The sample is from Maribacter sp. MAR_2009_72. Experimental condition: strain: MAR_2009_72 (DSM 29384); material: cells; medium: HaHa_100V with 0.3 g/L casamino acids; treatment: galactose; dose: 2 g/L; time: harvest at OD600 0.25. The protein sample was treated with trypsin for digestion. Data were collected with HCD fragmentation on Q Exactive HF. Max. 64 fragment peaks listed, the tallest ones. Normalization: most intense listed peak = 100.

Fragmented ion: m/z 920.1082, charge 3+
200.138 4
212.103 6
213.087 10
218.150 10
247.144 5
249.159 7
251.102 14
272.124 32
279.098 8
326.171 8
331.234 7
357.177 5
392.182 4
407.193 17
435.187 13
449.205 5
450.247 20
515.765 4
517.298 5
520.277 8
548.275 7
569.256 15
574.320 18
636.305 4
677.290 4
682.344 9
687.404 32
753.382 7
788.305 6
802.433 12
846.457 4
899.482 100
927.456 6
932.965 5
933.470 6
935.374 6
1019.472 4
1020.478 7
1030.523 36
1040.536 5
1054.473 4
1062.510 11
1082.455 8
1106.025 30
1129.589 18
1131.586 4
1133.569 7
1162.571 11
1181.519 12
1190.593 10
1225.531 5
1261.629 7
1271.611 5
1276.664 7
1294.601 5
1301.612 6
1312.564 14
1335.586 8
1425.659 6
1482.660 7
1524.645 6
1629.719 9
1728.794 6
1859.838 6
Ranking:
  GVDYISGEQDRDFFVMPDIGGEIAK: very strong
Theoretical neutral mass: 2757.2956 Da; Precursor error: +2.6 ppm; Intensity explained: 74%; Bond coverage: 16 of 24; Observed mass: 2757.303 Da
Assignments: {"218.150": "y2", "331.234": "y3", "517.298": "y5", "574.320": "y6", "687.404": "y7", "802.433": "y8", "899.482": "y9", "450.247": "y9^2+", "1030.523": "y10", "515.765": "y10^2+", "1129.589": "y11", "1276.664": "y12", "1062.510": "y19^2+", "1106.025": "y20^2+", "1162.571": "y21^2+", "1301.612": "y23^2+", "272.124": "b3", "435.187": "b4", "548.275": "b5", "1335.586": "b12", "1482.660": "b13", "1629.719": "b14", "1728.794": "b15", "1859.838": "b16", "200.138": "y2-H2O", "407.193": "a4", "520.277": "a5", "213.087": "internal-PD", "247.144": "internal-FV", "251.102": "internal-DY-CO", "279.098": "internal-DY", "326.171": "internal-PDI", "357.177": "internal-IGGE", "392.182": "internal-DYI", "569.256": "internal-PDIGGE"}